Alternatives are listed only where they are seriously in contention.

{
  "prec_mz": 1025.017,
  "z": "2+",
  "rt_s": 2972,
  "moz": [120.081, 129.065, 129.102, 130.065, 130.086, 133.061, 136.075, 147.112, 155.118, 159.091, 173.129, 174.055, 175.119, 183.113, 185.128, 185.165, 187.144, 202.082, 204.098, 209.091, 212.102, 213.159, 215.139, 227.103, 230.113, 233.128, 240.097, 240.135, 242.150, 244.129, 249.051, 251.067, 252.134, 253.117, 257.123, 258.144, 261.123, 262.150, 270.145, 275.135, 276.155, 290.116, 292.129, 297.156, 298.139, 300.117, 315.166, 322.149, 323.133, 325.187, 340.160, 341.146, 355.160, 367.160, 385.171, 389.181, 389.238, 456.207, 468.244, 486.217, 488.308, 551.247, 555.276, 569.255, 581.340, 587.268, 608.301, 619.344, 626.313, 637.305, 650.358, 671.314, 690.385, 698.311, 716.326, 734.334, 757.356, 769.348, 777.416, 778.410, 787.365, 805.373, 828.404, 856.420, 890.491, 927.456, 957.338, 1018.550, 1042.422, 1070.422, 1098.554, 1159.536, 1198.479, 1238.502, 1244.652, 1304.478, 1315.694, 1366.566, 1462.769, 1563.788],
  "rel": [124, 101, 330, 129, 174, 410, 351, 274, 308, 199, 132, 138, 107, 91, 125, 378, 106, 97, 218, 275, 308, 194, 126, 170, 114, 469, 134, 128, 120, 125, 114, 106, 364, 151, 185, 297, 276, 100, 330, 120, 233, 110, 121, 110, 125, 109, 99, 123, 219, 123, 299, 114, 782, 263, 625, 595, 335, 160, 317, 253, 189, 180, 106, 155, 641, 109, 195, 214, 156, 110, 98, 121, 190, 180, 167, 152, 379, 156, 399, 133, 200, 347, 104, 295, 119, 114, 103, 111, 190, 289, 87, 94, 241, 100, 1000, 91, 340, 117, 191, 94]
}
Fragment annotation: 147.11 -> y1, 276.16 -> y2, 389.24 -> y3, 488.31 -> y4, 619.34 -> y5, 690.39 -> y6, 777.42 -> y7, 890.49 -> y8, 1018.55 -> y9, 1244.65 -> y11, 1315.69 -> y12, 1462.77 -> y13, 1563.79 -> y14, 270.15 -> b2, 385.17 -> b3, 486.22 -> b4, 587.27 -> b5, 734.33 -> b6, 805.37 -> b7, 1159.54 -> b10, 129.10 -> y1-H2O, 130.09 -> y1-NH3, 258.14 -> y2-H2O, 252.13 -> b2-H2O, 253.12 -> b2-NH3, 367.16 -> b3-H2O, 569.26 -> b5-H2O, 716.33 -> b6-H2O, 787.37 -> b7-H2O, 671.31 -> b12-H2O^2, 242.15 -> a2, 290.12 -> internal SAM, 298.14 -> internal APE, 355.16 -> internal PEQ, 468.24 -> internal PEQI, 555.28 -> internal PEQIS, 626.31 -> internal PEQISA, 120.08 -> immonium F
Sequences that fit:
* (+26.02)-DKDTTFAPEQISAMVLEK: high, 85%
Theoretical neutral mass: 2048.0136 Da
Explained intensity: 45%
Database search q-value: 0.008
Species: Plasmodium falciparum
Measured neutral mass: 2048.019 Da
Order not shown by the fragments: D1-K2, P8-E9

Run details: The sample analysed here came from Plasmodium falciparum 3D7. Recorded for this sample: material: infected red blood cells, mid-trophozoite stage; genotype: PTP7-GFP endogenous tag; treatment: GFP-Trap pull-down of PTP7-GFP; time: mid-trophozoite stage; medium: RPMI 1640 with human serum and AlbuMAX II, human red blood cells; extract: co-immunoprecipitation eluate (GFP-Trap). The peptides come from proteins digested with trypsin. Note that the instrument was Q Exactive HF.